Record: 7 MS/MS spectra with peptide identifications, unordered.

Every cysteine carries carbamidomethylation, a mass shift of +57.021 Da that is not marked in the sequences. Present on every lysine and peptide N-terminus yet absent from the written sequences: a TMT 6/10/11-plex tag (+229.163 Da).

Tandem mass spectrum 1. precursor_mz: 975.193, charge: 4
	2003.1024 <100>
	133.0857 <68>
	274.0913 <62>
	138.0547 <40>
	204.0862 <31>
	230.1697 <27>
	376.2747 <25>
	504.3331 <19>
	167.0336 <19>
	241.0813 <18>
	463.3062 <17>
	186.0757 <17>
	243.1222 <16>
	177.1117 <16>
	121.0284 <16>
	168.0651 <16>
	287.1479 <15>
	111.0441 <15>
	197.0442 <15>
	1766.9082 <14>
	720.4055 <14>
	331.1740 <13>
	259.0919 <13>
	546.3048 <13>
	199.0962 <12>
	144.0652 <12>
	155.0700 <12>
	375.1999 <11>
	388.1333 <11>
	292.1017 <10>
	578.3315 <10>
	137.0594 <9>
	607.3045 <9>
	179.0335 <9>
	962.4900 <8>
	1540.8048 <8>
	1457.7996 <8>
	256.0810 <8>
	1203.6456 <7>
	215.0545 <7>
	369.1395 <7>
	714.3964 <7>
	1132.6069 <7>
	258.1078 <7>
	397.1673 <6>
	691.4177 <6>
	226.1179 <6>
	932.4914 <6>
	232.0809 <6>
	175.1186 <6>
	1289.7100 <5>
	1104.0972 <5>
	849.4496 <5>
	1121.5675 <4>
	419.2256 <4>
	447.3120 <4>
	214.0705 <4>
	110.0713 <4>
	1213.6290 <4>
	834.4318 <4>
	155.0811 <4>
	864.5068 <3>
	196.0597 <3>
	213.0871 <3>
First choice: SQTPAPSSEVVLDSK + O-linked sugar of composition HexNAc2Hex2NeuAc4 (+1894.646 Da) (site open) - very likely, 90%
Peak labels: 138.0547 -> ox HexNAc fragment; 144.0652 -> ox HexNAc fragment; 168.0651 -> ox HexNAc-2H2O; 186.0757 -> ox HexNAc-H2O; 204.0862 -> ox HexNAc; 230.1697 -> whole tag; 274.0913 -> ox NeuAc-H2O; 292.1017 -> ox NeuAc; 376.2747 -> y1; 463.3062 -> y2; 546.3048 -> b3; 578.3315 -> y3; 691.4177 -> y4; 714.3964 -> b5; 720.4055 -> y12-H2O^2+; 1213.6290 -> b10; 1289.7100 -> y10; 1457.7996 -> y12; 1540.8048 -> b13; 2003.1024 -> Y0

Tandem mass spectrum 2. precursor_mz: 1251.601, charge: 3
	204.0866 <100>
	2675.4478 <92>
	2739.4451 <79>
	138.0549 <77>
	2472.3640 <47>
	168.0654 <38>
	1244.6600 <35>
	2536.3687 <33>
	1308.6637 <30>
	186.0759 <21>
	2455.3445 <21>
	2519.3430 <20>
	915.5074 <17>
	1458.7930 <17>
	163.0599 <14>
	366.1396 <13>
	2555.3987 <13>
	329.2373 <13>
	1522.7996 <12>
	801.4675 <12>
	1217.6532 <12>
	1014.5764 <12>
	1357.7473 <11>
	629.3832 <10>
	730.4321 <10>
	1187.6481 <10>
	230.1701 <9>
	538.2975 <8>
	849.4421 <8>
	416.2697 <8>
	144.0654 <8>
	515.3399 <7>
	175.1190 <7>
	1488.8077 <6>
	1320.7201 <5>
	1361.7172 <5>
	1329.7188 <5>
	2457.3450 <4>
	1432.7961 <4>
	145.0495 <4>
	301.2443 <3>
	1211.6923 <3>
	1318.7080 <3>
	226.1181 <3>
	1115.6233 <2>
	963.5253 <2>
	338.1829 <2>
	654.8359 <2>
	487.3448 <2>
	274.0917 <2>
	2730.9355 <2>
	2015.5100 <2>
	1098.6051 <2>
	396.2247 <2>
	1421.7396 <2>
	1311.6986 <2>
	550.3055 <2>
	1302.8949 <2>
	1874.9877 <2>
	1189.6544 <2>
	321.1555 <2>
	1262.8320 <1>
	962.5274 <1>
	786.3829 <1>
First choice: VSVNTAN[Glycan:HexNAc2Hex5]VTLGPQLM[Oxidation]EVTVYR - very likely, 90%
Peak labels: 138.0549 -> ox HexNAc fragment; 144.0654 -> ox HexNAc fragment; 168.0654 -> ox HexNAc-2H2O; 175.1190 -> y1; 186.0759 -> ox HexNAc-H2O; 204.0866 -> ox HexNAc; 226.1181 -> internal PQ; 230.1701 -> whole tag; 301.2443 -> a1; 321.1555 -> y2-NH3; 329.2373 -> b1; 338.1829 -> y2; 366.1396 -> ox HexHexNAc; 396.2247 -> internal LGPQ; 416.2697 -> b2; 487.3448 -> a3; 515.3399 -> b3; 538.2975 -> y4; 629.3832 -> b4; 654.8359 -> y11^2+; 730.4321 -> b5; 801.4675 -> b6; 849.4421 -> y7-CH4SO; 915.5074 -> b7; 962.5274 -> y8-CH4SO; 1014.5764 -> b8; 1098.6051 -> b9-NH3; 1115.6233 -> b9; 1187.6481 -> y10-CH4SO; 1211.6923 -> b10-NH3; 1244.6600 -> y11-CH4SO; 1308.6637 -> y11; 1357.7473 -> y12-CH4SO; 1421.7396 -> y12; 1458.7930 -> y13-CH4SO; 1522.7996 -> y13; 2536.3687 -> Y0; 2739.4451 -> Y1

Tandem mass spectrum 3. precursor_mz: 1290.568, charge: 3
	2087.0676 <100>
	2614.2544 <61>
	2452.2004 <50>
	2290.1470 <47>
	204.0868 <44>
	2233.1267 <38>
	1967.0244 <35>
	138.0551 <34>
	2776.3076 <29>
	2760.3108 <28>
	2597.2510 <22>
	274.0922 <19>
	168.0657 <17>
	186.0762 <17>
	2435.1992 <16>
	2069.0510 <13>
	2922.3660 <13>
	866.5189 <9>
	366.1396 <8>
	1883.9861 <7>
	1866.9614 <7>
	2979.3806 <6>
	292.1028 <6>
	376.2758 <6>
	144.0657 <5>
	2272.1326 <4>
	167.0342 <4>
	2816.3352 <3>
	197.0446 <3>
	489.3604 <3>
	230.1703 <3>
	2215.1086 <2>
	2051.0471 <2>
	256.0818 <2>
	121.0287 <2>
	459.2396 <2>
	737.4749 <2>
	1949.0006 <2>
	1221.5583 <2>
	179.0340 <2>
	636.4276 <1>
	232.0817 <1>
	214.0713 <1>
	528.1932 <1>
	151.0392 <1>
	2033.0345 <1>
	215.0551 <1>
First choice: NDRN[Glycan:HexNAc3Hex4Fuc1NeuAc2]SSDETFLK - very likely, 90%
Peak labels: 138.0551 -> ox HexNAc fragment; 144.0657 -> ox HexNAc fragment; 168.0657 -> ox HexNAc-2H2O; 186.0762 -> ox HexNAc-H2O; 204.0868 -> ox HexNAc; 230.1703 -> whole tag; 274.0922 -> ox NeuAc-H2O; 292.1028 -> ox NeuAc; 366.1396 -> ox HexHexNAc; 376.2758 -> y1; 459.2396 -> b2; 489.3604 -> y2; 528.1932 -> ox Hex2HexNAc; 636.4276 -> y3; 737.4749 -> y4; 866.5189 -> y5; 1883.9861 -> Y0; 2087.0676 -> Y1; 2233.1267 -> Y1+Fuc; 2290.1470 -> Y2; 2452.2004 -> Y3; 2614.2544 -> Y4; 2776.3076 -> Y5

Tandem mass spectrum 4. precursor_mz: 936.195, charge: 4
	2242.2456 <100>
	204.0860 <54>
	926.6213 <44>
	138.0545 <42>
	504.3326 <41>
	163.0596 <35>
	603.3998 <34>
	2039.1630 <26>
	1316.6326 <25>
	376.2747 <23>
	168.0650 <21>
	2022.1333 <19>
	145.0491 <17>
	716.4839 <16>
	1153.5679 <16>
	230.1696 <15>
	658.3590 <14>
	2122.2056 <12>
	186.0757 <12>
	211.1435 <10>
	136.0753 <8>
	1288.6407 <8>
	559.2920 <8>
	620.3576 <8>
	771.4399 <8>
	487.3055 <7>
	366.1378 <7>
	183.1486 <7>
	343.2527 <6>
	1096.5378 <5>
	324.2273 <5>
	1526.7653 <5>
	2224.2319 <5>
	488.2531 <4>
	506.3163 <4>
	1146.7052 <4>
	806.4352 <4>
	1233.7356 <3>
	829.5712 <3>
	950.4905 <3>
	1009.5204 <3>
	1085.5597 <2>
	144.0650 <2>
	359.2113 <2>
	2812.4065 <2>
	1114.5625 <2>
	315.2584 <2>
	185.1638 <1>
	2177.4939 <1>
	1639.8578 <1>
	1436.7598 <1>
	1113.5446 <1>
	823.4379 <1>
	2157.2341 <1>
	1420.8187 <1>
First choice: IYN[Glycan:HexNAc2Hex8]WSGYPLLVQK - very likely, 90%
Peak labels: 136.0753 -> immonium Y; 138.0545 -> ox HexNAc fragment; 144.0650 -> ox HexNAc fragment; 168.0650 -> ox HexNAc-2H2O; 183.1486 -> internal PL-CO; 186.0757 -> ox HexNAc-H2O; 204.0860 -> ox HexNAc; 211.1435 -> internal PL; 230.1696 -> whole tag; 315.2584 -> a1; 324.2273 -> internal PLL; 343.2527 -> b1; 366.1378 -> ox HexHexNAc; 376.2747 -> y1; 487.3055 -> y2-NH3; 504.3326 -> y2; 506.3163 -> b2; 603.3998 -> y3; 620.3576 -> b3; 716.4839 -> y4; 806.4352 -> b4; 829.5712 -> y5; 926.6213 -> y6; 950.4905 -> b6; 1085.5597 -> a7; 1113.5446 -> b7; 1146.7052 -> y8; 1233.7356 -> y9; 1436.7598 -> b10; 2039.1630 -> Y0; 2242.2456 -> Y1

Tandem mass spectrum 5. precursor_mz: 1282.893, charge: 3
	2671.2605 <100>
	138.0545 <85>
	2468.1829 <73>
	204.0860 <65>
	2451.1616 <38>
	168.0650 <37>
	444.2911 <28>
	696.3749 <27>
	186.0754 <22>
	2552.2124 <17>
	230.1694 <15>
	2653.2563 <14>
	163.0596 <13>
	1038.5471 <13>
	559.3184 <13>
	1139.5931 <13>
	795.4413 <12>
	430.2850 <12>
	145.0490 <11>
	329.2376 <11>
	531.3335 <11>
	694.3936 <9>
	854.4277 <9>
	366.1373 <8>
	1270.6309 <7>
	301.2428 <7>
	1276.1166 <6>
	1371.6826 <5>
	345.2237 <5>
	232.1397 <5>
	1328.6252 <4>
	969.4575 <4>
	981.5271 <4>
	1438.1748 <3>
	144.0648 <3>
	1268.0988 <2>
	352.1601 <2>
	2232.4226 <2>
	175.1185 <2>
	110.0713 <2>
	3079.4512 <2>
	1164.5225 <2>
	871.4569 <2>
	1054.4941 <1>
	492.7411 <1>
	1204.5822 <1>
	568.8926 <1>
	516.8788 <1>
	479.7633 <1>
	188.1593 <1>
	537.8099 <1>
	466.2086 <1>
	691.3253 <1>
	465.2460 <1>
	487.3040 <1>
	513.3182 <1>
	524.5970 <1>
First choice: VTTYCN[Glycan:HexNAc2Hex6]ETMTGWVHDVLGR - very likely, 90%
Peak labels: 110.0713 -> immonium H; 138.0545 -> ox HexNAc fragment; 144.0648 -> ox HexNAc fragment; 168.0650 -> ox HexNAc-2H2O; 175.1185 -> y1; 186.0754 -> ox HexNAc-H2O; 204.0860 -> ox HexNAc; 230.1694 -> whole tag; 232.1397 -> y2; 301.2428 -> a1; 329.2376 -> b1; 345.2237 -> y3; 352.1601 -> internal VHD; 366.1373 -> ox HexHexNAc; 430.2850 -> b2; 444.2911 -> y4; 465.2460 -> internal HDVL; 513.3182 -> b3-H2O; 531.3335 -> b3; 559.3184 -> y5; 694.3936 -> b4; 696.3749 -> y6; 795.4413 -> y7; 854.4277 -> b5; 981.5271 -> y8; 1038.5471 -> y9; 1139.5931 -> y10; 1270.6309 -> y11; 1371.6826 -> y12; 2468.1829 -> Y0; 2671.2605 -> Y1

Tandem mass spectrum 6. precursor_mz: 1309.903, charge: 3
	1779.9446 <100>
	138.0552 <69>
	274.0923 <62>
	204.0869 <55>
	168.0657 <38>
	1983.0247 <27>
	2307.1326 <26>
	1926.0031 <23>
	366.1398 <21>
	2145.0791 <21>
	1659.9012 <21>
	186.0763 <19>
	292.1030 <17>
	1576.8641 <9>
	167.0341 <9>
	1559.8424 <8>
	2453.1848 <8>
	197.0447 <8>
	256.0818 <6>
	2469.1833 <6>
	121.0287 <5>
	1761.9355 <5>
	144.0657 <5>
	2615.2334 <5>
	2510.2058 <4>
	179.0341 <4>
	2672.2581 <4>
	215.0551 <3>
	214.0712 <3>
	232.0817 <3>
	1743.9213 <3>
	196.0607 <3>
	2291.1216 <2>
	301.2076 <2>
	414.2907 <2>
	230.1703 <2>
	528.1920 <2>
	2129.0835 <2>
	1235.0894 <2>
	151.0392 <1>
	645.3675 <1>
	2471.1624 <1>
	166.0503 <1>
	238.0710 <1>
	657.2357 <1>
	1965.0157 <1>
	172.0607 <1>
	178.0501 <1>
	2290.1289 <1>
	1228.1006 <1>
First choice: ALGFEN[Glycan:HexNAc4Hex5Fuc1NeuAc2]ATQALGR - very likely, 90%
Peak labels: 138.0552 -> ox HexNAc fragment; 144.0657 -> ox HexNAc fragment; 168.0657 -> ox HexNAc-2H2O; 186.0763 -> ox HexNAc-H2O; 204.0869 -> ox HexNAc; 230.1703 -> whole tag; 274.0923 -> ox NeuAc-H2O; 292.1030 -> ox NeuAc; 301.2076 -> b1; 366.1398 -> ox HexHexNAc; 414.2907 -> b2; 528.1920 -> ox Hex2HexNAc; 645.3675 -> y6; 657.2357 -> ox HexHexNAcNeuAc; 1235.0894 -> Y5^2+; 1576.8641 -> Y0; 1779.9446 -> Y1; 1926.0031 -> Y1+Fuc; 1983.0247 -> Y2; 2129.0835 -> Y2+Fuc; 2145.0791 -> Y3; 2307.1326 -> Y4; 2469.1833 -> Y5

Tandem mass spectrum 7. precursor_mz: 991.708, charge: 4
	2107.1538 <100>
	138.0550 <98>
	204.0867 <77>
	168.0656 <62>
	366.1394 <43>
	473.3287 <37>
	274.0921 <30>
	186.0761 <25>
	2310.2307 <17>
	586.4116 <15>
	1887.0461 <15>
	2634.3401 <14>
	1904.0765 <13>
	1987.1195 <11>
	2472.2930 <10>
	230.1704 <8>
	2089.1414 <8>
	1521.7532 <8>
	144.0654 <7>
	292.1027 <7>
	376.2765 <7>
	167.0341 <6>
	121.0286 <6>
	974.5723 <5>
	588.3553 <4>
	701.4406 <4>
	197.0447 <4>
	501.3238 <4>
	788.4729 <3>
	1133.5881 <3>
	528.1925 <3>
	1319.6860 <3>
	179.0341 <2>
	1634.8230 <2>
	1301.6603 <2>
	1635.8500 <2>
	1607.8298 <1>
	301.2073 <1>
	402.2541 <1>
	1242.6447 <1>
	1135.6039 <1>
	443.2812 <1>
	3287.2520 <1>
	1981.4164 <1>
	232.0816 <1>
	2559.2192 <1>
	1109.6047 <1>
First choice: ATVSINDSVSDLPK with an N-glycan of about 2060 Da, composition not settled - very likely, 90%
Peak labels: 138.0550 -> ox HexNAc fragment; 144.0654 -> ox HexNAc fragment; 168.0656 -> ox HexNAc-2H2O; 186.0761 -> ox HexNAc-H2O; 204.0867 -> ox HexNAc; 230.1704 -> whole tag; 274.0921 -> ox NeuAc-H2O; 292.1027 -> ox NeuAc; 301.2073 -> b1; 366.1394 -> ox HexHexNAc; 376.2765 -> y1; 402.2541 -> b2; 473.3287 -> y2; 501.3238 -> b3; 528.1925 -> ox Hex2HexNAc; 586.4116 -> y3; 588.3553 -> b4; 701.4406 -> b5; 788.4729 -> y5; 974.5723 -> y7; 1904.0765 -> Y0; 2107.1538 -> Y1; 2310.2307 -> Y2; 2472.2930 -> Y3; 2634.3401 -> Y4

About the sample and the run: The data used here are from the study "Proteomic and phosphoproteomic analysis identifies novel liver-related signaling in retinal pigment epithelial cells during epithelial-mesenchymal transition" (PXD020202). Taxonomy: Homo sapiens. The study examines early signaling and protein abundance changes during epithelial-mesenchymal transition of human induced pluripotent stem cell-derived retinal pigment epithelium monolayers. EMT was induced by enzymatic dissociation or by co-treatment with TGF-beta and TNF-alpha, and the proteome and phosphoproteome were measured at 1 hour and 12 hours. Ten samples were multiplexed with TMT 10-plex. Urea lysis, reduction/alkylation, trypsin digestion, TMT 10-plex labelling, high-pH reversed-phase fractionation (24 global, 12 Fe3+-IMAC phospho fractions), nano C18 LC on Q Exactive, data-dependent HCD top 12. The enzyme used for digestion was trypsin. Mass spectrometer used: Q Exactive. Fragments with a clear isotope pattern were recalculated as singly charged ions.